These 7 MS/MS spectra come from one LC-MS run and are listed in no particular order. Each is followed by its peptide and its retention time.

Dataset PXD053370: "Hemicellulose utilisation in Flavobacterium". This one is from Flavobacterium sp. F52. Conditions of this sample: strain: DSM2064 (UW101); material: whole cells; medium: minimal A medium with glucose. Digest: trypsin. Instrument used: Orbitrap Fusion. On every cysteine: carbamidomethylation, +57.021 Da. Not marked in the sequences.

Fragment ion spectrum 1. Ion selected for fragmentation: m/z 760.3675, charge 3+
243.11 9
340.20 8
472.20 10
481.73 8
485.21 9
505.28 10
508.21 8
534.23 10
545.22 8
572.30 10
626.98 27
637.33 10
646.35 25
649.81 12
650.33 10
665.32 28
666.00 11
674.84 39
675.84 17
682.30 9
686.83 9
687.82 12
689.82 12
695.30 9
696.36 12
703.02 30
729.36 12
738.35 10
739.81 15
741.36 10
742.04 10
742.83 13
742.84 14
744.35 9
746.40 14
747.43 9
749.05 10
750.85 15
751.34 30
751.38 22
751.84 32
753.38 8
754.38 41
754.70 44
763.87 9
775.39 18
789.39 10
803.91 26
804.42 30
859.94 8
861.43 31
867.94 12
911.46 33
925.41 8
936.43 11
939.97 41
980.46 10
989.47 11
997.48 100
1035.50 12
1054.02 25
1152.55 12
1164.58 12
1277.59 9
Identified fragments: 545.22: b6; 646.35: y5; 650.33: y10(2+); 665.32: y17(3+); 703.02: y18(3+); 741.36: y19(3+); 744.35: b14-NH3(2+); 754.38: y12(2+); 754.70: precursor-NH3(3+); 775.39: y6; 803.91: y13(2+); 804.42: y13(2+)+i; 867.94: y14(2+); 911.46: y15(2+); 939.97: y16(2+); 997.48: y17(2+); 1054.02: y18(2+)
Candidate sequences:
  GDIDGSQVAHVYYVEKDIDR 99%
Recorded at 29.0 min

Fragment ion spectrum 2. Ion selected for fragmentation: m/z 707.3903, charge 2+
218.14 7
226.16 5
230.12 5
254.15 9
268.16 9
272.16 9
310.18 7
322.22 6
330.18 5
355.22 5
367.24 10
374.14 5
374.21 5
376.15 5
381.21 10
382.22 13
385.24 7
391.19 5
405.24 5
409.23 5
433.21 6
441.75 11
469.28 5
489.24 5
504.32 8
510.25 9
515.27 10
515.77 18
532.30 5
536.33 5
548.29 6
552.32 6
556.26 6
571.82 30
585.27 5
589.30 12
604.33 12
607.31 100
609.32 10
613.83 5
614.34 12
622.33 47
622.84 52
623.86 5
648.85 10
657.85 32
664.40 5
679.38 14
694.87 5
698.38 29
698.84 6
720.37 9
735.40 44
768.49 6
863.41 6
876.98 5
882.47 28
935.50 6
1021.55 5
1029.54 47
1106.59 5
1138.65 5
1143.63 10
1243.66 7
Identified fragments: 226.16: int. KP; 254.15: b3-H2O; 272.16: b3; 310.18: y2; 367.24: b4-H2O; 381.21: y3; 385.24: b4; 504.32: a5; 510.25: y4; 515.27: y8(2+); 532.30: b5; 571.82: y9(2+); 589.30: y5-H2O; 607.31: y5; 613.83: y10-NH3(2+); 622.33: y10(2+); 622.84: y10(2+)+i; 648.85: y11-H2O(2+); 657.85: y11(2+); 679.38: b6; 698.38: precursor-H2O(2+); 735.40: y6; 882.47: y7; 1029.54: y8; 1243.66: y10
Candidate sequences:
  VATLFFKPEAYK 99%
Recorded at 32.0 min

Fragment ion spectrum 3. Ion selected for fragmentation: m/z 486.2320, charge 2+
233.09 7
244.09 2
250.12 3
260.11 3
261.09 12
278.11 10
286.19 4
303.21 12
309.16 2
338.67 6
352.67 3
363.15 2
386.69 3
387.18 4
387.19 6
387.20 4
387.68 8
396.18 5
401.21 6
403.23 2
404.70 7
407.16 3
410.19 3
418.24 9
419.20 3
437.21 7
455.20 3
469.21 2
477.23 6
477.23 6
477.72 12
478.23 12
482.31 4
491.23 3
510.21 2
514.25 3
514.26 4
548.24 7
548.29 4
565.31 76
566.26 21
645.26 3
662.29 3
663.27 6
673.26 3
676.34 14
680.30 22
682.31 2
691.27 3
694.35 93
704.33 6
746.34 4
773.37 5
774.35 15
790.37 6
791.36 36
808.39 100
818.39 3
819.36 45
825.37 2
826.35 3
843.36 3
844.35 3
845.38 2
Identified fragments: 250.12: a2; 260.11: b2-H2O; 261.09: b2-NH3; 278.11: b2; 286.19: y2-NH3; 303.21: y2; 338.67: y5-H2O(2+); 396.18: y6-NH3(2+); 401.21: y3-NH3; 404.70: y6(2+); 407.16: b3; 418.24: y3; 419.20: int. FDR; 477.23: precursor-H2O(2+); 477.72: precursor-NH3(2+); 548.24: int. EFDR; 548.29: y4-NH3; 565.31: y4; 676.34: y5-H2O; 694.35: y5; 790.37: y6-H2O; 791.36: y6-NH3; 808.39: y6
Candidate sequences:
  YNEFDRK 99%
Recorded at 12.2 min

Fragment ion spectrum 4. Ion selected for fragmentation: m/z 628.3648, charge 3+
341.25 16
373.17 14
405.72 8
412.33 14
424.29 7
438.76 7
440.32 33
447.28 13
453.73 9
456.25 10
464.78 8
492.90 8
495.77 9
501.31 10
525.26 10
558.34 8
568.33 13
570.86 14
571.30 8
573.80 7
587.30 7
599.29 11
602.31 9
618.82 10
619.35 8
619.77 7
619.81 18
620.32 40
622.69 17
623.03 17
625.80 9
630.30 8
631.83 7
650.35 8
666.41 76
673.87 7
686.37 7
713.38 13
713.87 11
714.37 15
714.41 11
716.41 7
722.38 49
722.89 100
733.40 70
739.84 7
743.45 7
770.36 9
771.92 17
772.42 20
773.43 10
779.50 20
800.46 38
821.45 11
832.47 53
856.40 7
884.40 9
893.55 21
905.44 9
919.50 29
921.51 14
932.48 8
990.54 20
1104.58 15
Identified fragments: 341.25: b3; 373.17: y3-H2O; 412.33: a4; 438.76: b8-NH3(2+); 440.32: b4; 447.28: b8(2+); 495.77: y9(2+); 525.26: int. PEINA; 602.31: y5-H2O; 620.32: y5; 622.69: precursor-NH3(3+); 666.41: b6; 673.87: y12(2+); 713.38: y13-H2O(2+); 713.87: y13-NH3(2+); 714.37: y13-NH3(2+)+i; 722.38: y13(2+); 733.40: y6; 771.92: y14(2+); 772.42: y14(2+)+i; 779.50: b7; 821.45: y15(2+); 832.47: y7; 893.55: b8; 919.50: y8; 990.54: y9; 1104.58: y10
Candidate sequences:
  KLVVPEINASVLTKEDK 99%
Recorded at 31.7 min

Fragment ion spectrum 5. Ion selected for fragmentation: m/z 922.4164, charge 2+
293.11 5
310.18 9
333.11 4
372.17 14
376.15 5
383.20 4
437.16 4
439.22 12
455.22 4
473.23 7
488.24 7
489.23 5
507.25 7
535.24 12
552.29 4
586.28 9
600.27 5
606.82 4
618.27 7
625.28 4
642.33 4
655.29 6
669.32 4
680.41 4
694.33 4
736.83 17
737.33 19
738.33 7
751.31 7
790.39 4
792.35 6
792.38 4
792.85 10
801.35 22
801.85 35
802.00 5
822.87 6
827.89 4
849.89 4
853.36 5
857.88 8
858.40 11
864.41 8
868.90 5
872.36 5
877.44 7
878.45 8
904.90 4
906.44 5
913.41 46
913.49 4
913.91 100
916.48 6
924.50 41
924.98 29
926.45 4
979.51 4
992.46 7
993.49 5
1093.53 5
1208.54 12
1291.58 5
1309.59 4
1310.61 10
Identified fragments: 293.11: int. EY; 310.18: y2; 372.17: b3; 439.22: y3; 507.25: a4; 535.24: b4; 586.28: y4; 618.27: b5-H2O; 655.29: y10(2+); 736.83: y11(2+); 737.33: y11(2+)+i; 751.31: b6; 792.35: y12-H2O(2+); 792.85: y12-NH3(2+); 801.35: y12(2+); 801.85: y12(2+)+i; 857.88: y13(2+); 877.44: y6; 913.41: precursor-H2O(2+); 913.91: precursor-NH3(2+); 992.46: y7; 1093.53: y8; 1208.54: y9; 1291.58: y10-H2O; 1309.59: y10
Candidate sequences:
  ELEYTDTDYKFEYK 99%
Recorded at 28.4 min

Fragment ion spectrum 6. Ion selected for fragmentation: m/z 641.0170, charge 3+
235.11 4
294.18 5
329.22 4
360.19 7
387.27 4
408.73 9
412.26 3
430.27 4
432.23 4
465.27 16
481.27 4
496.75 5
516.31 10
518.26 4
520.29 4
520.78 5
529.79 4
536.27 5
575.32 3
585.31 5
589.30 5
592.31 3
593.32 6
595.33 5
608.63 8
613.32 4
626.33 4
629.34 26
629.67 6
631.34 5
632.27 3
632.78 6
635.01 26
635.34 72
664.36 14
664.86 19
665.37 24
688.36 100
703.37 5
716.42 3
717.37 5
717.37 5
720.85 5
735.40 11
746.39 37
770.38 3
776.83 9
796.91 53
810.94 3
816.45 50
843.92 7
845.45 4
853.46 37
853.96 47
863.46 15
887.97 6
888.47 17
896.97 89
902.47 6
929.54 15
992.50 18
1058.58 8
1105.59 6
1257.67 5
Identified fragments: 235.11: int. YA; 329.22: b3; 387.27: y3; 408.73: y7(2+); 412.26: b4-H2O; 430.27: b4; 432.23: b8(2+); 465.27: y8(2+); 496.75: b9(2+); 516.31: y4; 520.78: y9-H2O(2+); 529.79: y9(2+); 575.32: b5-H2O; 585.31: y10-NH3(2+); 593.32: b5; 613.32: y5-H2O; 629.34: y11(2+); 631.34: y5; 635.01: precursor-H2O(3+); 635.34: precursor-NH3(3+); 664.36: b6; 664.86: y12(2+); 665.37: y12(2+)+i; 688.36: y6; 703.37: b13(2+); 735.40: b7; 746.39: y13(2+); 796.91: y14(2+); 816.45: y7; 845.45: b8-H2O; 853.46: y15(2+); 853.96: y15(2+)+i; 863.46: b8; 887.97: y16-H2O(2+); 888.47: y16-NH3(2+); 896.97: y16(2+); 929.54: y8; 992.50: b9; 1058.58: y9; 1105.59: b10; 1257.67: y11
Candidate sequences:
  KSLTYAAQELKGDELVR 99%
Recorded at 25.4 min

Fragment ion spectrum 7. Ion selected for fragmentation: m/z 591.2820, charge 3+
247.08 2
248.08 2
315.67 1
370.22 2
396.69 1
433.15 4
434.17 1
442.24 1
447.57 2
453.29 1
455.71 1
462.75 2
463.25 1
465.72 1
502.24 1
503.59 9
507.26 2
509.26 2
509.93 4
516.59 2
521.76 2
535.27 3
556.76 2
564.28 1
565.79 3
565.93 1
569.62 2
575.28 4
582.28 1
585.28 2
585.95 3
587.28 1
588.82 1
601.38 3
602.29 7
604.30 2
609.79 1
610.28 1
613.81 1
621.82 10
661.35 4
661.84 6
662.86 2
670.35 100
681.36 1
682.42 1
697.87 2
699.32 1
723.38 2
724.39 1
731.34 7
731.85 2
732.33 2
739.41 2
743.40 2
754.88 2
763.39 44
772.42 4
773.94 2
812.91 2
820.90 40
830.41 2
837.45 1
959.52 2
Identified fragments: 433.15: b3; 455.71: b7-H2O(2+); 509.26: y11(3+); 556.76: y8-NH3(2+); 585.28: precursor-H2O(3+); 602.29: y4; 621.82: y9(2+); 661.35: y10-H2O(2+); 661.84: y10-NH3(2+); 670.35: y10(2+); 731.34: y5; 754.88: y11-NH3(2+); 763.39: y11(2+); 820.90: y12(2+)
Candidate sequences:
  MDWPLRELETYYR 90%
Recorded at 41.5 min